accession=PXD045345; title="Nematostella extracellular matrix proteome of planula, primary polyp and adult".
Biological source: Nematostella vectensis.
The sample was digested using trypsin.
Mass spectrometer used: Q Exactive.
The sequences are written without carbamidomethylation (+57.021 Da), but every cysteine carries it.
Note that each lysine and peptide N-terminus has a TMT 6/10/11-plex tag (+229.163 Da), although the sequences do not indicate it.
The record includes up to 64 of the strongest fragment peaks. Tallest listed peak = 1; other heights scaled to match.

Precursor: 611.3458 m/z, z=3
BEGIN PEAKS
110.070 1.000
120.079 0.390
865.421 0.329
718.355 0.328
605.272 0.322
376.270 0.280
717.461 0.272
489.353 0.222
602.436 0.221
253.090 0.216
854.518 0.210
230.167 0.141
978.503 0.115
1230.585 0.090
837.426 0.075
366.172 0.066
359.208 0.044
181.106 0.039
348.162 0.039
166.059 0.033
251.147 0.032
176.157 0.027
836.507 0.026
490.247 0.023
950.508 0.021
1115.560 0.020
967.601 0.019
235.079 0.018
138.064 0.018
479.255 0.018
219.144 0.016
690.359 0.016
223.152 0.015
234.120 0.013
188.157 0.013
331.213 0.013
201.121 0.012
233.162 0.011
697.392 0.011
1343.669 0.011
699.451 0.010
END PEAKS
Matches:
- EMDLFIHDLLK, almost certain, 99%
Modifications: only the fixed ones | Formula: C79[13C]8H140N16[15N]2O22S | Monoisotopic mass: 1831.0319 Da | Precursor error: -8.9 ppm | Explained intensity: 95% | Cleavages seen: 10 of 10 | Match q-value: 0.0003 | Taxon: Nematostella vectensis | Measured neutral mass: 1831.016 Da | Residues whose order the peaks leave open: none
Fragment matches: 376.270 y1; 489.353 y2; 602.436 y3; 717.461 y4; 854.518 y5; 967.601 y6; 359.208 b1; 490.247 b2; 605.272 b3; 718.355 b4; 865.421 b5; 978.503 b6; 1115.560 b7; 1230.585 b8; 1343.669 b9; 699.451 y4-H2O; 836.507 y5-H2O; 331.213 a1; 690.359 a4; 837.426 a5; 950.508 a6; 223.152 int(IH-CO); 251.147 int(IH); 253.090 int(HD); 366.172 int(IHD); 479.255 int(IHDL); 110.070 imm H; 120.079 imm F; 230.167 intact tag